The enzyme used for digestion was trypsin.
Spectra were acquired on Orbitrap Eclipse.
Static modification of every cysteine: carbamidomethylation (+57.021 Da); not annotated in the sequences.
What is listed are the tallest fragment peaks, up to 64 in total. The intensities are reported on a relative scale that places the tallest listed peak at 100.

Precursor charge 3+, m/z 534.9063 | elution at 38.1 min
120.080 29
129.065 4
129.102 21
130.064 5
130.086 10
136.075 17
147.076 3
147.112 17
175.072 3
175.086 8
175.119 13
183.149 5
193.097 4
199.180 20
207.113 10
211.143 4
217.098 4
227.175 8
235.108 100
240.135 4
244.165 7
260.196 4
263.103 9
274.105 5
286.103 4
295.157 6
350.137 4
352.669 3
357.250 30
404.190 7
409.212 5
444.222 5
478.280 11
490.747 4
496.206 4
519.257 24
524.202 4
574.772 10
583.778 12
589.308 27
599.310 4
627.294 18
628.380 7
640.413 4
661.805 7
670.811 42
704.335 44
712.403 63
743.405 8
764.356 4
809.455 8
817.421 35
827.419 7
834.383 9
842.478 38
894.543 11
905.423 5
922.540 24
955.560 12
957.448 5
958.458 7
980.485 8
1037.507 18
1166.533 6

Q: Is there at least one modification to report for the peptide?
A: None.

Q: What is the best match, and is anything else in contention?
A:
* DFSSEGYIDGKNDR - 99%

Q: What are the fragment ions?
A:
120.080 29 imm(F)
129.065 4 unassigned
129.102 21 unassigned
130.064 5 unassigned
130.086 10 unassigned
136.075 17 imm(Y)
147.076 3 int SS-CO
147.112 17 unassigned
175.072 3 int SS
175.086 8 unassigned
175.119 13 y1
183.149 5 unassigned
193.097 4 unassigned
199.180 20 unassigned
207.113 10 unassigned
211.143 4 unassigned
217.098 4 unassigned
227.175 8 unassigned
235.108 100 a2
240.135 4 unassigned
244.165 7 unassigned
260.196 4 unassigned
263.103 9 b2
274.105 5 int SEG
286.103 4 unassigned
295.157 6 y5^2
350.137 4 b3
352.669 3 y6^2
357.250 30 unassigned
404.190 7 y3
409.212 5 y7^2
444.222 5 unassigned
478.280 11 unassigned
490.747 4 y8^2
496.206 4 unassigned
519.257 24 y9^2
524.202 4 unassigned
574.772 10 y10-H2O^2
583.778 12 y10^2
589.308 27 y5
599.310 4 unassigned
627.294 18 y11^2
628.380 7 unassigned
640.413 4 unassigned
661.805 7 y12-H2O^2
670.811 42 y12^2
704.335 44 y6
712.403 63 unassigned
743.405 8 unassigned
764.356 4 unassigned
809.455 8 unassigned
817.421 35 y7
827.419 7 unassigned
834.383 9 unassigned
842.478 38 unassigned
894.543 11 unassigned
905.423 5 unassigned
922.540 24 unassigned
955.560 12 unassigned
957.448 5 unassigned
958.458 7 unassigned
980.485 8 y8
1037.507 18 y9
1166.533 6 unassigned

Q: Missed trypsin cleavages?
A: 1: after K11.

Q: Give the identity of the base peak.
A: What appears at m/z 235.108 is a2, namely the first 2 residues (DF), charge 1+, minus CO.